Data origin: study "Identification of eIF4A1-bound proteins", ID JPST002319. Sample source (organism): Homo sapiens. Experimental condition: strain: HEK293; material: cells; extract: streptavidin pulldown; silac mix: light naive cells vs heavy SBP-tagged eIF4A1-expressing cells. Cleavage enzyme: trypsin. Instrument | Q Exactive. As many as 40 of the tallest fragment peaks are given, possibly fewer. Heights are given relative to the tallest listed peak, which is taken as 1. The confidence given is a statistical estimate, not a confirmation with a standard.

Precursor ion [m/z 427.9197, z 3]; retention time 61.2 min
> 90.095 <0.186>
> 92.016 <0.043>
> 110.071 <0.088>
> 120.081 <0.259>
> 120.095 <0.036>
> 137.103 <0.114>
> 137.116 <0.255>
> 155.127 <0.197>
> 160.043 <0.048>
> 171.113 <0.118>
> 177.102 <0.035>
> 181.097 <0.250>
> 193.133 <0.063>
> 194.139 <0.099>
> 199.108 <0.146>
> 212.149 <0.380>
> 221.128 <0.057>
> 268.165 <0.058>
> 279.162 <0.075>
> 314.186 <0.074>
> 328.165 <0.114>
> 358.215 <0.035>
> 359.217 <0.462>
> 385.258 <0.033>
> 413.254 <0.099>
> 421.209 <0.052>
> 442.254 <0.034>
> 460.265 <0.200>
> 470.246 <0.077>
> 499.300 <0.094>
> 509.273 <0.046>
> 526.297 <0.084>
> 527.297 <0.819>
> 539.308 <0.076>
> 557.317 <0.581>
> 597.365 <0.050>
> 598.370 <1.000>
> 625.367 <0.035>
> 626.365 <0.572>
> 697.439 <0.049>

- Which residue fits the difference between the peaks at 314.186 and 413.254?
  Observed difference: 99.068. Matching residue: valine (V). Residue mass: 99.068.

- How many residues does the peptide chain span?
  It has 11 residues.

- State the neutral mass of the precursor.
  The value is 1280.737 Da, the product of (m/z − 1.00728) and 3.

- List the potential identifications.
  1) R(+10.01)FVNVVPTFGK(+8.01) [secure, 99%]

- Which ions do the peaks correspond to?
  120.081 (imm. F) | 137.116 (y1-H2O) | 155.127 (y1) | 171.113 (int(PT-CO)) | 181.097 (int(PT-H2O)) | 194.139 (y2-H2O) | 199.108 (int(PT)) | 212.149 (y2) | 279.162 (y5^2+) | 314.186 (b2) | 359.217 (y3) | 385.258 (a3) | 413.254 (b3) | 442.254 (y4-H2O) | 460.265 (y4) | 499.300 (a4) | 527.297 (b4) | 539.308 (y5-H2O) | 557.317 (y5) | 598.370 (a5) | 626.365 (b5)

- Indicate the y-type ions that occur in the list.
  y1, y2, y3, y4 and y5.

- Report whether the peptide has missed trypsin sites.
  No missed sites.

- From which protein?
  Ubiquitin-like FUBI-ribosomal protein eS30 fusion protein (FAU, P62861), residues 115 to 125.

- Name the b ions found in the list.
  b2, b3, b4 and b5.